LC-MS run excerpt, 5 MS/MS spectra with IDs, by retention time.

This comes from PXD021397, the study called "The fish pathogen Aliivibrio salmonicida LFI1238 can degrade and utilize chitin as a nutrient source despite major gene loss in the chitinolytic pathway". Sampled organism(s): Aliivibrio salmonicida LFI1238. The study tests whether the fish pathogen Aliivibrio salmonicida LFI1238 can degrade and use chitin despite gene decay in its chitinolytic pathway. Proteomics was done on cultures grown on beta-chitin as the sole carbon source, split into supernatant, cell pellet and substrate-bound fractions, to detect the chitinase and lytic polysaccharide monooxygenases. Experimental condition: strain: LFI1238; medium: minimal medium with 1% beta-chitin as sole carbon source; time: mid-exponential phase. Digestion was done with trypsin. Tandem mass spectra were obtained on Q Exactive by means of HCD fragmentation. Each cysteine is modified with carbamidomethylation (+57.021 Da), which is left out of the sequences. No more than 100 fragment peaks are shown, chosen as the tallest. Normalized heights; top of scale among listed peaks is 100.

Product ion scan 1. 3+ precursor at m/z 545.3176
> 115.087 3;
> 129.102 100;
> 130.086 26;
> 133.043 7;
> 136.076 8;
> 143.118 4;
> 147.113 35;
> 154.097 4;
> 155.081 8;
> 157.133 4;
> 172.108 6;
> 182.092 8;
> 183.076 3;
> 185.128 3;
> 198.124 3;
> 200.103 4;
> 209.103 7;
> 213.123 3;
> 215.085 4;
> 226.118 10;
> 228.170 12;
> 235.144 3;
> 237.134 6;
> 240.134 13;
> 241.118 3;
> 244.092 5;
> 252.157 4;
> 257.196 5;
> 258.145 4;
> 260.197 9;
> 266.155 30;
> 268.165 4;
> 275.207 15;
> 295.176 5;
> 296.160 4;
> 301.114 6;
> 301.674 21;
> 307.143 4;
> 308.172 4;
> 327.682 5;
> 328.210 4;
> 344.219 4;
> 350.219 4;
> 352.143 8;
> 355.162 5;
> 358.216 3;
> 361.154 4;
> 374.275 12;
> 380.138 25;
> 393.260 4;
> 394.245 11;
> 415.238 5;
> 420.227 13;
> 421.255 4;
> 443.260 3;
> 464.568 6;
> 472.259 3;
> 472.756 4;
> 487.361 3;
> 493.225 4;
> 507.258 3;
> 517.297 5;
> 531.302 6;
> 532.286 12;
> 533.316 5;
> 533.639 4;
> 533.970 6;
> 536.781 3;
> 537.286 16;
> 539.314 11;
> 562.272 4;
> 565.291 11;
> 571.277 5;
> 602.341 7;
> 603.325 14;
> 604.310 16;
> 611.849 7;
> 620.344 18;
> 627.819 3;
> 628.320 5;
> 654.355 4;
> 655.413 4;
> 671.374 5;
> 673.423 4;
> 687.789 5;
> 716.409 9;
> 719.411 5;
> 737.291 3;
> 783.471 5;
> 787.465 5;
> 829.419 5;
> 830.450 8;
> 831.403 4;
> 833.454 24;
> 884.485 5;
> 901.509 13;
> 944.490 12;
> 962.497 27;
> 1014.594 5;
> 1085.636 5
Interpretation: QAIVHAINNEGIVKK
Certainty: 99%
PTMs: none
Backbone bonds with an ion: 11 of 14
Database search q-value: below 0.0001
From protein: Transport protein, extracellular solute-binding protein (VSAL_I0095, B6EP54)
Residues: 293-307
Neutral mass: 1632.931 Da
Peak assignments: y1-H2O (129.102); y1 (147.113); b5-H2O²⁺ (266.155); y1-NH3 (130.086); b6-H2O²⁺ (301.674); y2 (275.207); b6-NH3 (603.325); y8 (901.509); internal-VK (228.170); b9-NH3 (944.490); y3 (374.275); b5-NH3 (532.286); precursor-H2O³⁺ (539.314); b11-H2O²⁺ (565.291); b7-NH3 (716.409); b8-NH3 (830.450); b2-H2O (182.092); y11²⁺ (611.849); b6-H2O (602.341); internal-HA (209.103); b5-H2O (531.302); internal-NEG (301.114); a2 (172.108); internal-VH (237.134); y10 (1085.636); y9 (1014.594); internal-NE (244.092); b8-H2O²⁺ (415.238); y8-NH3 (884.485); b3-H2O (295.176); y2-H2O (257.196); y7 (787.465); b2 (200.103); internal-VHA (308.172); y6 (673.423); b3-NH3 (296.160); y6-H2O (655.413); internal-IVH (350.219); internal-AI-CO (157.133); internal-AIVH (421.255); y6-H2O²⁺ (328.210); b9-NH3²⁺ (472.756); y4 (487.361); b9-H2O²⁺ (472.259); b7-H2O²⁺ (358.216); b2-NH3 (183.076); b10-H2O²⁺ (536.781); internal-AI (185.128)

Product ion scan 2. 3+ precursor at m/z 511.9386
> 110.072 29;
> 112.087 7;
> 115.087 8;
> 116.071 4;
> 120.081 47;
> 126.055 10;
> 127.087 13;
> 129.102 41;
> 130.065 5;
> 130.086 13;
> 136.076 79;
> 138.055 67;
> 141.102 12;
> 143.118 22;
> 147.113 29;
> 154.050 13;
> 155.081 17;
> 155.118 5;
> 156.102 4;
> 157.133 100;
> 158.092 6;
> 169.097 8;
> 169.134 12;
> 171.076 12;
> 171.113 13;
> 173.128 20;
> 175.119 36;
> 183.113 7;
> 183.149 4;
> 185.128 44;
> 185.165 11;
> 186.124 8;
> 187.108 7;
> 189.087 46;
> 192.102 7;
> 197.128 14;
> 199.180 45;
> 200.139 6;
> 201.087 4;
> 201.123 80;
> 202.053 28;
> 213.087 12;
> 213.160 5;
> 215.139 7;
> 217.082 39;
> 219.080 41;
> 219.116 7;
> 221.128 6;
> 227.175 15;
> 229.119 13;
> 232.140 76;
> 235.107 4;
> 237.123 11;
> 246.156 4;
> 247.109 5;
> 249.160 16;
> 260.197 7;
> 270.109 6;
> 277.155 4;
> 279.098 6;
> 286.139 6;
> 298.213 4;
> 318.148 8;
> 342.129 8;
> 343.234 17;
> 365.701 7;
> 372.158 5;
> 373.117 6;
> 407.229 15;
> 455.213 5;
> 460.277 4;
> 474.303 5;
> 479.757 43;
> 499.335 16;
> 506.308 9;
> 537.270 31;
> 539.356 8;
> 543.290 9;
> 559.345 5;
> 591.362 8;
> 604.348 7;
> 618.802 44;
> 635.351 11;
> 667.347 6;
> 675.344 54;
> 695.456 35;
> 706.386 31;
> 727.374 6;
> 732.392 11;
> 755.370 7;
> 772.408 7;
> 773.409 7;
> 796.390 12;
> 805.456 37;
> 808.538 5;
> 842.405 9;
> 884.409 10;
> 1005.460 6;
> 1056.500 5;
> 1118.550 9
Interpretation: AIIYDVENLRDGR
Certainty: 99%
PTMs: none
Backbone bonds with an ion: 7 of 12
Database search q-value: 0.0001
From protein: Acyl-CoA thioesterase 2 (tesB, B6EH71)
Residues: 73-85
Neutral mass: 1532.794 Da
Peak assignments: a2 (157.133); Imm-Y (136.076); y2 (232.140); y11²⁺ (675.344); y10²⁺ (618.802); b2 (185.128); y8²⁺ (479.757); y1 (175.119); y9²⁺ (537.270); y7-NH3 (842.405); Imm-R-NH3 (112.087); y6²⁺ (365.701); y1-NH3 (158.092); y9-NH3 (1056.500); b3 (298.213)
Probably mixed in: AM(+15.99)VAEFLAR (2+), giving b2 (219.080); y2 (246.156); b3 (318.148); y4 (506.308); y5 (635.351); y6 (706.386); y7 (805.456)

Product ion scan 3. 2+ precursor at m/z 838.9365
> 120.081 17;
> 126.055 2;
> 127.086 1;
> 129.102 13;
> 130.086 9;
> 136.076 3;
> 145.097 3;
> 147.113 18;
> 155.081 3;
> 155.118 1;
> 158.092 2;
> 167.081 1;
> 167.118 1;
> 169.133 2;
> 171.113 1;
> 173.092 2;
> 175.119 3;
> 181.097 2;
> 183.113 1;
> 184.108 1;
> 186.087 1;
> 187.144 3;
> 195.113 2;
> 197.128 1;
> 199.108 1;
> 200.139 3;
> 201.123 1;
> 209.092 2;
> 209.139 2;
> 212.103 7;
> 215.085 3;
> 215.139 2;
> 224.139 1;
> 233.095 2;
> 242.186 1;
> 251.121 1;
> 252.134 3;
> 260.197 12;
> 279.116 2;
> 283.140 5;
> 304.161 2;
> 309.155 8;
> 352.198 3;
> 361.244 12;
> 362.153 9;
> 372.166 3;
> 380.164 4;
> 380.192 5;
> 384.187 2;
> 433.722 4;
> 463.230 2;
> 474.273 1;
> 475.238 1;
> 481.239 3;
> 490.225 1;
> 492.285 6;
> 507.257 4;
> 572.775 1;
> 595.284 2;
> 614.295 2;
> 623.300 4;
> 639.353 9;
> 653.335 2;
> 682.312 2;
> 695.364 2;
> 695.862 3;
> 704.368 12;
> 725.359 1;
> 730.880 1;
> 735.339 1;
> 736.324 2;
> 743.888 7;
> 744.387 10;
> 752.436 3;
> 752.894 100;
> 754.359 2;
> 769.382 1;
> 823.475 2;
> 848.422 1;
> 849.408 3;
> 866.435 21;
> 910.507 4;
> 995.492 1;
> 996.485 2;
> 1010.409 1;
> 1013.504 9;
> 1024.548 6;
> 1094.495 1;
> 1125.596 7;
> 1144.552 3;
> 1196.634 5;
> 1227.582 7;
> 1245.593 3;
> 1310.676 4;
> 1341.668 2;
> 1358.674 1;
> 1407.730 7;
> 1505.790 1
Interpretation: ATPPNATNSAIFMTIK
Certainty: 99%
PTMs: none
Backbone bonds with an ion: 14 of 15
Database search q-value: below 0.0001
From protein: Exported protein (VSAL_II0797, B6ES66)
Residues: 32-47
Neutral mass: 1675.858 Da
Peak assignments: y14²⁺ (752.894); y1 (147.113); Imm-F (120.081); y1-H2O (129.102); y3 (361.244); y13²⁺ (704.368); y2 (260.197); y14-NH3²⁺ (744.387); y1-NH3 (130.086); internal-FMT-H2O (362.153); y5 (639.353); internal-PPN (309.155); y14-H2O²⁺ (743.888); y13 (1407.730); y10 (1125.596); internal-PN (212.103); y9 (1024.548); y4 (492.285); y11 (1196.634); internal-PPNA (380.192); internal-PNA (283.140); internal-FMT (380.164); y12 (1310.676); y8 (910.507); b5 (481.239); y13-NH3²⁺ (695.862); internal-TI-CO (187.144); a2 (145.097); internal-MT-H2O (215.085); b3-H2O (252.134); b2-H2O (155.081); y6 (752.436); internal-PP (195.113); y7 (823.475); internal-PPNATN (595.284); b2 (173.092); internal-TP-H2O (181.097); internal-MT (233.095); internal-PNAT (384.187); y13-H2O²⁺ (695.364); b5-H2O (463.230); internal-FM (279.116); internal-TI (215.139); internal-NA-CO (158.092); internal-PN-CO (184.108); y2-H2O (242.186); internal-TI-H2O (197.128); y4-H2O (474.273); internal-PP-CO (167.118); internal-TP (199.108); internal-NA (186.087); internal-FM-CO (251.121); internal-TP-CO (171.113)

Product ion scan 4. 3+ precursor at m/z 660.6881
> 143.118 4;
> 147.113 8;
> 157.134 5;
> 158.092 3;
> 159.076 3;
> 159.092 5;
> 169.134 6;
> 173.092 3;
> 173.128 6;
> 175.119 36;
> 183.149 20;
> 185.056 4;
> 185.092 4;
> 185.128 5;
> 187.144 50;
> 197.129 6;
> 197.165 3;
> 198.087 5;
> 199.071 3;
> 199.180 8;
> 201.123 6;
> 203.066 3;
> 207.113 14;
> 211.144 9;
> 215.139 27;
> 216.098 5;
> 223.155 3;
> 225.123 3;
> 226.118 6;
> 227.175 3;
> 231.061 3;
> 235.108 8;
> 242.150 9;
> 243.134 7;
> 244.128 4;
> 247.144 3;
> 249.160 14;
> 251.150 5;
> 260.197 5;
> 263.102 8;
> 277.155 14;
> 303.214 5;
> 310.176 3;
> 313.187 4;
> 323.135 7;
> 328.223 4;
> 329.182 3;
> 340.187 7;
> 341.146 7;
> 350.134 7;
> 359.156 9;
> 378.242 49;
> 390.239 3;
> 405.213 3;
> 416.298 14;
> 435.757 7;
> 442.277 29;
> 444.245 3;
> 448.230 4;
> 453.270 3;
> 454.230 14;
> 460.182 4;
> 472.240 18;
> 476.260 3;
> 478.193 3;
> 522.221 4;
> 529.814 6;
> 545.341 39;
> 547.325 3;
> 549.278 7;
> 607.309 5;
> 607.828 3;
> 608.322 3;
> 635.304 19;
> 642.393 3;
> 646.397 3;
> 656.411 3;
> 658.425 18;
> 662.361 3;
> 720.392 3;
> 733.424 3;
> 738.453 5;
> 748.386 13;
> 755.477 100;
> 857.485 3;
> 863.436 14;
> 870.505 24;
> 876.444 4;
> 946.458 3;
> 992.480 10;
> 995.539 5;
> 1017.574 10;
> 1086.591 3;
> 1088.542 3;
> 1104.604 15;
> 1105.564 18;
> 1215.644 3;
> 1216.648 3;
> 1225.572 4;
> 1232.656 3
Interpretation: DDKIYLQSFDPIELKR
Certainty: 99%
PTMs: none
Backbone bonds with an ion: 14 of 15
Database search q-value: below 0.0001
From protein: glycerophosphodiester phosphodiesterase (glpQ, B6EMY9)
Residues: 195-210
Neutral mass: 1979.042 Da
Peak assignments: y6 (755.477); y6²⁺ (378.242); y4 (545.341); y1 (175.119); internal-IE-CO (215.139); y7 (870.505); internal-PI-CO (183.149); b5 (635.304); b4 (472.240); y5 (658.425); y9 (1104.604); y3 (416.298); internal-IY (277.155); internal-IY-CO (249.160); internal-SF-CO (207.113); b4-H2O (454.230); b6 (748.386); y8 (1017.574); b3 (359.156); internal-PI (211.144); internal-LQ (242.150); internal-SF (235.108); internal-FD (263.102); b3-H2O (341.146); internal-IE (243.134); internal-SFD (350.134); internal-PIE (340.187); y7²⁺ (435.757); a5 (607.309); internal-QS-H2O (198.087); y6-NH3 (738.453); y2 (303.214); internal-QS (216.098); b7 (876.444); b10 (1225.572); internal-DK (244.128); a4 (444.245); y10-NH3 13C (1216.648); y10-NH3²⁺ (608.322); b8-NH3 (946.458); y10 (1232.656); y1-NH3 (158.092); internal-IYL (390.239); a6 (720.392); b2 (231.061); internal-IE-H2O (225.123); internal-QSFD (478.193); internal-PIEL (453.270); internal-LQS (329.182); a2 (203.066); y10-H2O²⁺ (607.828); y9-H2O (1086.591); internal-YLQ (405.213); y10-NH3 (1215.644)

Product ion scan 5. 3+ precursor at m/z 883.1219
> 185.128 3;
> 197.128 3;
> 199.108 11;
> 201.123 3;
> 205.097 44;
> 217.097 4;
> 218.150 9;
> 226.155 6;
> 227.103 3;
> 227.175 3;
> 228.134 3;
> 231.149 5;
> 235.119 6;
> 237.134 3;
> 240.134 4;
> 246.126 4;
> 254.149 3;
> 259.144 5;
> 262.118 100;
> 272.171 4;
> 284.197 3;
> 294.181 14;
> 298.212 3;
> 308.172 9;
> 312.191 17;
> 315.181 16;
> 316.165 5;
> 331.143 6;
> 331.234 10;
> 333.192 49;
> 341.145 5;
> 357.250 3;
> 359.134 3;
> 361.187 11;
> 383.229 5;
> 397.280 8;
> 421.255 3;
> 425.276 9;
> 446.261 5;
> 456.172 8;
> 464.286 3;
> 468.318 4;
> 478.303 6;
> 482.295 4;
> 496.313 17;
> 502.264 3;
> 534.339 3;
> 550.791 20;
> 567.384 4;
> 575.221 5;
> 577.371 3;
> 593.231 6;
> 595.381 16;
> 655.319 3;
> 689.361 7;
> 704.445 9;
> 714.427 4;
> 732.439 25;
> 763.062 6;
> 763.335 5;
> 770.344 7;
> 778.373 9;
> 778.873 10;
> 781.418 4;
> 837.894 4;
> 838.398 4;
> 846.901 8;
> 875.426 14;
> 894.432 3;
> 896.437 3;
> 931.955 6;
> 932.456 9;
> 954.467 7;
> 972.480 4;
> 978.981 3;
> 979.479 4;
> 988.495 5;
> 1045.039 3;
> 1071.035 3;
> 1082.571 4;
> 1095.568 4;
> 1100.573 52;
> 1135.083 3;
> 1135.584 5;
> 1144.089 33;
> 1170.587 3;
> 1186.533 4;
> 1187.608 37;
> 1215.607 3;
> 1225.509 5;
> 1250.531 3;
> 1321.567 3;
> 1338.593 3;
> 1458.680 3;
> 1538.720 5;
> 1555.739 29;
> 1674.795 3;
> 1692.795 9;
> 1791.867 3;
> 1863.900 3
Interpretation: GFGVPTLIAVHPENDPKGEGWDIAK
Certainty: 99%
PTMs: none
Backbone bonds with an ion: 19 of 24
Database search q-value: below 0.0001
From protein: Ketol-acid reductoisomerase (NADP(+)) (ilvC, B6EP33)
Residues: 168-192
Neutral mass: 2646.344 Da
Peak assignments: b3 (262.118); y10 (1100.573); a4 (333.192); b2 (205.097); y21²⁺ (1144.089); y14 (1555.739); y10²⁺ (550.791); internal-PTLIA (496.313); internal-PTL (312.191); internal-PTLIAV (595.381); y8 (875.426); internal-PTL-H2O (294.181); b4 (361.187); internal-PT (199.108); y14²⁺ 13C (778.873); y3 (331.234); y17²⁺ 13C (932.456); internal-PTLI (425.276); y15 (1692.795); y14²⁺ (778.373); y2 (218.150); internal-AVH (308.172); internal-LIAV (397.280); internal-PEND (456.172); y15²⁺ (846.901); y6 (689.361); internal-PK (226.155); y17²⁺ (931.955); internal-HP (235.119); y18²⁺ (988.495); y21-NH3²⁺ (1135.584); y4 (446.261); y14-NH3 (1538.720); internal-PEN (341.145); y15-H2O²⁺ 13C (838.398); y10-H2O (1082.571); y15-H2O²⁺ (837.894); y20²⁺ (1095.568); y21-H2O²⁺ (1135.083); internal-LI (227.175); internal-VH (237.134); y9²⁺ (502.264); y2-NH3 (201.123); y19²⁺ (1045.039); internal-IAVH (421.255); internal-GWD (359.134); internal-IAV (284.197); y16 (1791.867); y16²⁺ (896.437); y13 (1458.680); internal-VP (197.128); internal-IA (185.128); internal-GVP (254.149); internal-LIA (298.212); y11 (1215.607); internal-PKGEGW (655.319); internal-PE (227.103); y15-H2O (1674.795)